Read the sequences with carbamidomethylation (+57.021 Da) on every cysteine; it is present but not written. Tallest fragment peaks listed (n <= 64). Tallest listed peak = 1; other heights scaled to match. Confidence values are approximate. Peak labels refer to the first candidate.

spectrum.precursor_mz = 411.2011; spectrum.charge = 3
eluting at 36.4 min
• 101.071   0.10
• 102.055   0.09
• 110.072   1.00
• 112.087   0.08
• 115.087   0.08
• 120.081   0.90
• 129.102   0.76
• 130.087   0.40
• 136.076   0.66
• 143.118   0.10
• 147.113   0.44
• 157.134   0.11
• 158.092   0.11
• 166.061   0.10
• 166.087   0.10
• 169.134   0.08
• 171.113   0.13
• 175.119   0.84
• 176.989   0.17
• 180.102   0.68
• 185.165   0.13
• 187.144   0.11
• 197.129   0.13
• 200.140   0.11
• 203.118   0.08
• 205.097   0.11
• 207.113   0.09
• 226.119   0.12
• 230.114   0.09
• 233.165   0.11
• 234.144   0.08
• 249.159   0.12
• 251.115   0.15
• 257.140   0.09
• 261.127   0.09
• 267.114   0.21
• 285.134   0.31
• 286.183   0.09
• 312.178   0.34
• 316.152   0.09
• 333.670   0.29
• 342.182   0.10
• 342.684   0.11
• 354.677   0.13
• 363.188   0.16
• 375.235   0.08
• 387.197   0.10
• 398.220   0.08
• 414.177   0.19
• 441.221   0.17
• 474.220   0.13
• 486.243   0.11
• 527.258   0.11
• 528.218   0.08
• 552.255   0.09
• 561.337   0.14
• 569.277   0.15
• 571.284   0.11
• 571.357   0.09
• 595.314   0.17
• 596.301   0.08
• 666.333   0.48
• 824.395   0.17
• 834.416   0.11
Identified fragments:
- 175.119: y1 +R
- 312.178: y2 +H
- 441.221: y3 +E
- 569.277: y4 +Q
- 666.333: y5 +P
- 333.670: y5++
- 824.395: y7 +GT
- 486.243: y8++ +F
- 261.127: b2 +IM[Oxidation]
- 158.092: y1-NH3
- 552.255: y4-NH3
- 197.129: b2-CH4SO
- 101.071: immonium Q
- 102.055: immonium E
- 110.072: immonium H
- 112.087: immonium R-NH3
- 120.081: immonium F
Rank 1: IM[Oxidation]FGTPQEHR
Posterior probability: 99%
Other contenders: -
Formula: C53H82N16O16S | Calculated monoisotopic mass: 1230.5815 Da | Precursor error: -0.1 ppm | Share of listed intensity explained: 40% | Bonds covered: 7 of 9 | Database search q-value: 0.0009 | Protein match: Nuclear receptor coactivator 5 (NCOA5, Q9HCD5) | Position in protein: 270-279 | Protein's organism: Homo sapiens | Residues whose order the peaks leave open: I1-M2, G4-T5

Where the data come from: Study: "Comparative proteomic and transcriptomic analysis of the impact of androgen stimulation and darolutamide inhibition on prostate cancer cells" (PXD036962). Species sampled: Homo sapiens. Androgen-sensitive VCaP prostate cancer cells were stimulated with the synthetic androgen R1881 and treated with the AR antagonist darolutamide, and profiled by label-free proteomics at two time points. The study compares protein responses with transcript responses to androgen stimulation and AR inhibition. For digestion, trypsin was used. MS2 spectra: HCD, acquired on Q Exactive Plus.